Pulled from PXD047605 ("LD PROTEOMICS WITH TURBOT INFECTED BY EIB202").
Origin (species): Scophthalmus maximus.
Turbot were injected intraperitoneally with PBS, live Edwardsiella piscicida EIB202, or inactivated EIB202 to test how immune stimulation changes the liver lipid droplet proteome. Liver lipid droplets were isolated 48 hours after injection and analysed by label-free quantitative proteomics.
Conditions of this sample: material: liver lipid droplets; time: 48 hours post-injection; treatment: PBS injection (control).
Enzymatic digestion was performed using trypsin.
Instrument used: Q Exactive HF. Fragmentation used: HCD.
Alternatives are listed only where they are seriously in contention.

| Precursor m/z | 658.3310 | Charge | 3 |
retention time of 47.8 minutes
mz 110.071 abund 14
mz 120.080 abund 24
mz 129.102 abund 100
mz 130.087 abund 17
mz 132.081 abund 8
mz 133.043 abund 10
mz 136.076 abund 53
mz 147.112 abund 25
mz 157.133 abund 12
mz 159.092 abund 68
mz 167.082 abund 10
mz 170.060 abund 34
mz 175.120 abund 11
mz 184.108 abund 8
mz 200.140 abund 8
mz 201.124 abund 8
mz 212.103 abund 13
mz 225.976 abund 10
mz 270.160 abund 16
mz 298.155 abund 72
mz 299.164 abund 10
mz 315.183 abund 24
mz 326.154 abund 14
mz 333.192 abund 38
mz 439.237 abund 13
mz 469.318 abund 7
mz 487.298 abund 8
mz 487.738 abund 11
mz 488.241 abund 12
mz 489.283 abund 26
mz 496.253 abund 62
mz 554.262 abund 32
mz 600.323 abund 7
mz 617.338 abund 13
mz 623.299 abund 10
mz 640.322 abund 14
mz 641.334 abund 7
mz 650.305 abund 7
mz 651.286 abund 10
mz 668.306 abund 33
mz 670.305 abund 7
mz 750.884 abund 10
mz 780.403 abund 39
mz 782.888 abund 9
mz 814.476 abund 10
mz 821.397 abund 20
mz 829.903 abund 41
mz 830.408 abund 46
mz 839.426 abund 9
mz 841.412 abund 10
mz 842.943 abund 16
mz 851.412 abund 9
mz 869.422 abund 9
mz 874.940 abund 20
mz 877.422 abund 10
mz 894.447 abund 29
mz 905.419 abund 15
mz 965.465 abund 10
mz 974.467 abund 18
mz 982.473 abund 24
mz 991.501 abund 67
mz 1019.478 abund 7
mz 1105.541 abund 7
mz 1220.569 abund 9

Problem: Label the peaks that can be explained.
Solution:
147.112 y1 +K
333.192 y2 +W
489.283 y4 +GV
617.338 y5 +Q
780.403 y6 +Y
894.447 y7 +N
991.501 y8 +P
496.253 y8++
1105.541 y9 +N
1220.569 y10 +D
829.903 y14++
315.183 b2 +WK
640.322 b5 +PPM
982.473 b8 +IDN
129.102 y1-H2O
130.087 y1-NH3
877.422 y7-NH3
974.467 y8-NH3
487.738 y8-NH3++
821.397 y14-NH3++
298.155 b2-NH3
623.299 b5-NH3
851.412 b7-NH3
670.305 b11-NH3++
905.419 b15-NH3++
184.108 internal NP-CO
212.103 internal NP
326.154 internal PPM
439.237 internal PPMI
554.262 internal PPMID
668.306 internal PPMIDN
136.076 immonium Y
159.092 immonium W
488.241 y8-NH3++ iso1
830.408 y14++ iso1

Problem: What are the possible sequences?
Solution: WKPPMIDNPNYQGVWK
Match probability: 99%

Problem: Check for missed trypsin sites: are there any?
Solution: None.

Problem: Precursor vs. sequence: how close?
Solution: From the calculated m/z, 658.3295, an error of +2.3 ppm follows.

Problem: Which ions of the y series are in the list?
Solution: y1, y2, y4, y5, y6, y7, y8, y9, y10 and y14.